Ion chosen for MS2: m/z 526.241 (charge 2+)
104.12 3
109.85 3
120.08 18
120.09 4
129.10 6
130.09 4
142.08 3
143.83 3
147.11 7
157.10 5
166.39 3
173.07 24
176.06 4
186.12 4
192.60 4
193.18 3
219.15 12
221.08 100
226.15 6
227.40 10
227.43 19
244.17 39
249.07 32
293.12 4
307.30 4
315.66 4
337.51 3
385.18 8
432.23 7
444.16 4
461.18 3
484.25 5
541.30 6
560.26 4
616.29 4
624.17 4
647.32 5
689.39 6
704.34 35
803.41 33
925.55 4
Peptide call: C(+45.99)VVGSQGMPK 0.99
Elemental formula: C42H74N12O13S3
Theoretical neutral mass: 1050.4660 Da
Share of listed intensity explained: 61%
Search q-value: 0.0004
Protein: T-complex protein 1 subunit alpha (TCP1, P17987)
Position in protein: 218-227
Organism: Homo sapiens
Observed mass: 1050.467 Da
Order not fixed by the main ion series: C1-V2, S5-Q6, G7-M8
Assigned peaks:
147.11: y1
244.17: y2
432.23: y4
647.32: y6
704.34: y7
803.41: y8
249.07: b2
129.10: y1-H2O
130.09: y1-NH3
226.15: y2-H2O
221.08: a2
157.10: int VG

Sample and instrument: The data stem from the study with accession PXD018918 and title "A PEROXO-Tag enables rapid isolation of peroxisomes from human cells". In terms of species, the sample is from Homo sapiens. Experimental condition: strain: HEK293T; material: whole-cell lysate; extract: none (whole-cell digest); pool: Control-PEROXO and HA-PEROXO cells combined, high pH fractionated. Digestion enzyme: trypsin. The instrument was Q Exactive HF-X.